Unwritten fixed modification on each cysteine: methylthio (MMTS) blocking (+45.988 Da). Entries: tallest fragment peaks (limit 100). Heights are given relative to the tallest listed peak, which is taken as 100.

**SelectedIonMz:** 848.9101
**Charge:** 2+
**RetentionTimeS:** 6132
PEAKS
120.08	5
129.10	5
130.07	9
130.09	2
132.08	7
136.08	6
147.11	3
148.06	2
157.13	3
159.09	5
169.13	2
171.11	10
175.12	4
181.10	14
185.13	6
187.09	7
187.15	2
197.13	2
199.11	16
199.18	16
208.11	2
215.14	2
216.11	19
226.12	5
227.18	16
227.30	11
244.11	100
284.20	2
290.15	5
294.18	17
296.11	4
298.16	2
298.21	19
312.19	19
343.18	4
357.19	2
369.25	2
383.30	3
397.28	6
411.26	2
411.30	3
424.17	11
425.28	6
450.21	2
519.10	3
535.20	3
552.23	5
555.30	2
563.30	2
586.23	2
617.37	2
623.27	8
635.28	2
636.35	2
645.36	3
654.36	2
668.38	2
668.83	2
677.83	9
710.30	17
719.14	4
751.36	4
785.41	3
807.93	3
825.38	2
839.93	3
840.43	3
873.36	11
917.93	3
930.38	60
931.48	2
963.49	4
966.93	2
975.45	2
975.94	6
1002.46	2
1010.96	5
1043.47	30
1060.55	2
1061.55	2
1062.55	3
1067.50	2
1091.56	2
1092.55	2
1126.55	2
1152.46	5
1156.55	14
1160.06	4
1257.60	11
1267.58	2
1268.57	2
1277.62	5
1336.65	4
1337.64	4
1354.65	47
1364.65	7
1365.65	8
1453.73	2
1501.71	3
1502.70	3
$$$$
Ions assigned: 244.11 b2, 930.38 y9, 1354.65 y13, 1043.47 y10, 216.11 a2, 312.19 int(PTL), 710.30 y7, 294.18 int(PTL-H2O), 199.11 int(PT), 199.18 int(LL-CO), 227.18 int(LL), 181.10 int(PT-H2O), 1156.55 y11, 1257.60 y12, 873.36 y8, 424.17 y4, 171.11 int(LG), 677.83 y13++, 623.27 y6, 136.08 imm Y, 425.28 int(PTLL), 552.23 y5, 129.10 y1-H2O, 159.09 imm W, 343.18 b3, 1337.64 y13-NH3, 296.11 y2, 1336.65 y13-H2O, 535.20 y5-NH3, 147.11 y1, 645.36 int(PTLLGY), 130.09 y1-NH3, 215.14 int(TL), 197.13 int(VP), 636.35 b6-H2O, 284.20 int(LLG), 1453.73 y14, 654.36 b6, 187.15 int(TL-CO), 169.13 int(VP-CO), 668.83 y13-H2O++, 411.26 int(VPTL)
Interpretation: GWVPTLLGYSAQGACK
P(correct): 0.99
Modified residues: only the fixed ones
Chemical formula: C76H117N19O21S2
Calculated monoisotopic mass: 1695.8113 Da
Protein match: Mitochondrial phosphate carrier protein 3, mitochondrial (MPT3, Q9FMU6)
Position in protein: 135-150
Species: Arabidopsis thaliana
Measured neutral mass: 1695.806 Da
Order taken from the database: G1-W2, G13-A14

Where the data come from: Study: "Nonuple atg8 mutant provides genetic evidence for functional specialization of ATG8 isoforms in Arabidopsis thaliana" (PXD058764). Organism of origin: Arabidopsis thaliana. For digestion, trypsin was used. The peptide ions were fragmented by HCD; the mass spectrometer was Orbitrap Exploris 480.